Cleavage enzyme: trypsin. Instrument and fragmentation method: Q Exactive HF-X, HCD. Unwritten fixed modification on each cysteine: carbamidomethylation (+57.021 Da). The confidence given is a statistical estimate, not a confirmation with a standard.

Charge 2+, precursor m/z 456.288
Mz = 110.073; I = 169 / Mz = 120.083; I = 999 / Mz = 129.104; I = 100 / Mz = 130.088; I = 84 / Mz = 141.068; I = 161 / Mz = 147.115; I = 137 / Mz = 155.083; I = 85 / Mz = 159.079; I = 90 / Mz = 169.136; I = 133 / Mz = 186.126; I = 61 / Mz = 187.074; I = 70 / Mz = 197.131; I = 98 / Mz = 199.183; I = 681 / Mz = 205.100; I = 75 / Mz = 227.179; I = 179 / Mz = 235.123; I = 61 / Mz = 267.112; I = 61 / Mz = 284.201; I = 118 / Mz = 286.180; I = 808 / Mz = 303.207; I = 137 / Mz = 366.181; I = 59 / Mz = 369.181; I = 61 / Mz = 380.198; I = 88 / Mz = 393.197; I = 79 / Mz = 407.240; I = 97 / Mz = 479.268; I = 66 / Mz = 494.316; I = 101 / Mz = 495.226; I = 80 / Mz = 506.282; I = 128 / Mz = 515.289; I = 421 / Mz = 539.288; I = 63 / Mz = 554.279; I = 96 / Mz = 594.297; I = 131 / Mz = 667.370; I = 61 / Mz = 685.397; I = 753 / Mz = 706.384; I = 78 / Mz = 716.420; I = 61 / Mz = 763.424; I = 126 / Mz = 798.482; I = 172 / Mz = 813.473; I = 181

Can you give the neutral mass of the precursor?
910.561 Da, the result of (m/z minus 1.00728) times 2.

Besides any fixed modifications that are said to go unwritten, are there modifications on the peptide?
Nope.

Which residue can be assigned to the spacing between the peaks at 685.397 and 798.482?
Gap 113.085: leucine or isoleucine (L/I), residue mass 113.084.

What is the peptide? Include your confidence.
#1 LLGLPDGVK 0.99

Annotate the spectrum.
y1-H2O 129.10
y1-NH3 130.09
y1 147.12
a2 199.18
b2 227.18
b3 284.20
y3-NH3 286.18
y3 303.21
internal PDGV 369.18
y5 515.29
y7 685.40
y8 798.48

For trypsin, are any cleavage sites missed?
None.